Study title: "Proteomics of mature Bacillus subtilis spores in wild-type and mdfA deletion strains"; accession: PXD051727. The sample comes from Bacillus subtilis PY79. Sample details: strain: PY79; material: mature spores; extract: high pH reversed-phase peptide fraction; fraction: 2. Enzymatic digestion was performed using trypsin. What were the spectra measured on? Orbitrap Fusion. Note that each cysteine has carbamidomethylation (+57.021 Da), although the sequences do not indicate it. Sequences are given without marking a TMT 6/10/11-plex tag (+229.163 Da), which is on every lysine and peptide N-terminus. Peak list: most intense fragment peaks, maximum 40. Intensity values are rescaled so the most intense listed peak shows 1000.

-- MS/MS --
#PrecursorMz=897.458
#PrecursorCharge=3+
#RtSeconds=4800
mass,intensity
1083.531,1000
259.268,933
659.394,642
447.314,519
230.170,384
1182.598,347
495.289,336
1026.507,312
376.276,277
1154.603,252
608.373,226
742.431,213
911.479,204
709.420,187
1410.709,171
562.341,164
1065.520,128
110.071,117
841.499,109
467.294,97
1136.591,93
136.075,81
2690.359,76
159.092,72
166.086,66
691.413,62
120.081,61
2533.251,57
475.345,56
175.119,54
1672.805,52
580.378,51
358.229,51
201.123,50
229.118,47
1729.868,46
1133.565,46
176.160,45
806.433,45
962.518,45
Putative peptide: AGHITSDDGVLDFDIVM(ox)PN(deam)AK
Reliability: almost certain
Other contenders: none found
Modifications: oxidation on M17 and deamidation on N19 | Chemical formula: C112[13C]8H190N26[15N]2O39S | Theoretical neutral mass: 2689.3675 Da | Intensity explained: 79% | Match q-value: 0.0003 | Species: Bacillus subtilis | Neutral mass: 2689.352 Da | Order taken from the database: A1-G2, S6-D7, L11-D12, F13-D14, I15-V16
Peak assignments: y1 376.276, y2 447.314, y3 562.341, y4 659.394, y5 806.433, b2 358.229, b3 495.289, b4 608.373, b5 709.420, b7 911.479, b8 1026.507, b9 1083.531, b10 1182.598, b12 1410.709, b14 1672.805, y5-64 742.431, y6-64 841.499, b5-18 691.413, b9-18 1065.520, a3 467.294, a4 580.378, a10 1154.603, internal LD-28 201.123, internal LD 229.118, imm. H 110.071, imm. F 120.081, whole tag 230.170